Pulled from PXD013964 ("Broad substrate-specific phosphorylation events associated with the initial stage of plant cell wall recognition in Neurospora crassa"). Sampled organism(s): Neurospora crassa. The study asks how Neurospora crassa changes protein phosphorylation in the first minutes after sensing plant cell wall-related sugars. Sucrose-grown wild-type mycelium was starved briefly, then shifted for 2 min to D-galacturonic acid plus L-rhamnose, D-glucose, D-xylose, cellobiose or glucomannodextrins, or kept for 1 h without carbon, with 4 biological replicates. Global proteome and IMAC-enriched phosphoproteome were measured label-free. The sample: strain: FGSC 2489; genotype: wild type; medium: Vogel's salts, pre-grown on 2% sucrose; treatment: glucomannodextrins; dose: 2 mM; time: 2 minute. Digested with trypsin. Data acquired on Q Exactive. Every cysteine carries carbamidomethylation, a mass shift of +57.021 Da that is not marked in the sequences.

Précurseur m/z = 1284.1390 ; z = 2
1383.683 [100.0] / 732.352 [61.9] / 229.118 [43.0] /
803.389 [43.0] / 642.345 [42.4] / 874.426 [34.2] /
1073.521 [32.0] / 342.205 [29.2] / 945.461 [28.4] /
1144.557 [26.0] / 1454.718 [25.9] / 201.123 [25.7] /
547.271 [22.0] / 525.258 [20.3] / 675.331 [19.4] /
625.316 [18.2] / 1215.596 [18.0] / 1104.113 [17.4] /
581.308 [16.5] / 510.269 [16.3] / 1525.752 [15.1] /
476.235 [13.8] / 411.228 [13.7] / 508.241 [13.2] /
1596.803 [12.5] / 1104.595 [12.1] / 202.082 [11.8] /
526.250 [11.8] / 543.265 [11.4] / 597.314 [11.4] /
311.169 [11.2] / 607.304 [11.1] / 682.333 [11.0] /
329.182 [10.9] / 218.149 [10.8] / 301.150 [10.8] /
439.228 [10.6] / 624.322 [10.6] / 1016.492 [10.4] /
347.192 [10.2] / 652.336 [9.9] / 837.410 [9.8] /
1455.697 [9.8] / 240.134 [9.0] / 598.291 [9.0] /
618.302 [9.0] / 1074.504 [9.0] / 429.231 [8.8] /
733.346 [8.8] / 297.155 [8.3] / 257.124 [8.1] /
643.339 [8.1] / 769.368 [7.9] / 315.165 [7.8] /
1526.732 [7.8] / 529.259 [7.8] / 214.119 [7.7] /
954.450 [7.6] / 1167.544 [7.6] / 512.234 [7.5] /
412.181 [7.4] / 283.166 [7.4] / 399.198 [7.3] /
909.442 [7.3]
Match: DLLSNVGSGGAAAAPAAAGAAAAGGAAEEAK
Estimated confidence: 0.99
Molecular formula: C106H175N33O41
Theoretical neutral mass: 2566.2623 Da
Matched intensity: 75%
Backbone bonds with an ion: 21 of 30
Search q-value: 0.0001
Source protein: Large ribosomal subunit protein P1 (NCU08960, Q7S796)
Position in protein: 58-88
Taxon: Neurospora crassa
Precursor neutral mass: 2566.263 Da
Identified fragments: 201.12 a2, 202.08 int SN, 214.12 int NV, 218.15 y2, 229.12 b2, 240.13 int AAP, 257.12 int GGAA, 297.16 int LSN-18, 301.15 int SNV, 311.17 int AAAP, 315.17 int LSN, 329.18 y3-18, 342.21 b3, 347.19 y3, 411.23 b4-18, 429.23 b4, 439.23 int PAAAGA, 476.24 y4, 526.25 b5-17, 529.26 y5-18, 547.27 y5, 625.32 b6-17, 642.35 b6, 675.33 y7, 682.33 b7-17, 732.35 y8, 769.37 b8-17, 803.39 y9, 874.43 y10, 945.46 y11, 954.45 b11-17, 1016.49 y12, 1073.52 y13, 1144.56 y14, 1215.60 y15, 1383.68 y17, 1454.72 y18, 1525.75 y19, 1596.80 y20